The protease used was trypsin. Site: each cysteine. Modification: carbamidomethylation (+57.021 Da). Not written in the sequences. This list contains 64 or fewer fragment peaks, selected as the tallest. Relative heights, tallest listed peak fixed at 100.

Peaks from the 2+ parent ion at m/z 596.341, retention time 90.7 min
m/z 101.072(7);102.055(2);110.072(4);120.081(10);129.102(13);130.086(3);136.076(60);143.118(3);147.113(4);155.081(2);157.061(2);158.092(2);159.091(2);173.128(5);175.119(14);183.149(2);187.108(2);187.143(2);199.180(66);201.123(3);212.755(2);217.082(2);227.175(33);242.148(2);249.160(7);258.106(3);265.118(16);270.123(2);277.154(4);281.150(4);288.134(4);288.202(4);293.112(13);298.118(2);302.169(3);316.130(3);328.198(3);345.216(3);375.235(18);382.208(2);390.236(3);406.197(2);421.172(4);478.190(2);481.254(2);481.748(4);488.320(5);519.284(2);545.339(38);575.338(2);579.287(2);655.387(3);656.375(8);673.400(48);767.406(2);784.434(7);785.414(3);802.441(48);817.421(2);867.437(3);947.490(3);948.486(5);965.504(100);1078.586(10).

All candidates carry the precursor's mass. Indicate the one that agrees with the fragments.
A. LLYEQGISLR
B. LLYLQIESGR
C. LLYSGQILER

A - LLYEQGISLR.

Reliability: confident, 99%
Identified fragments: 175.119 y1, 288.202 y2, 375.235 y3, 488.320 y4, 545.339 y5, 673.400 y6, 802.441 y7, 965.504 y8, 1078.586 y9, 227.175 b2, 390.236 b3, 519.284 b4, 158.092 y1-NH3, 655.387 y6-H2O, 656.375 y6-NH3, 328.198 y6-H2O++, 784.434 y7-H2O, 785.414 y7-NH3, 947.490 y8-H2O, 948.486 y8-NH3, 199.180 a2, 173.128 int. IS-CO, 201.123 int. IS, 249.160 int. LY-CO, 258.106 int. EQ, 265.118 int. YE-CO, 277.154 int. LY, 293.112 int. YE, 406.197 int. LYE, 421.172 int. YEQ, 478.190 int. YEQG, 101.072 imm(Q), 102.055 imm(E), 136.076 imm(Y)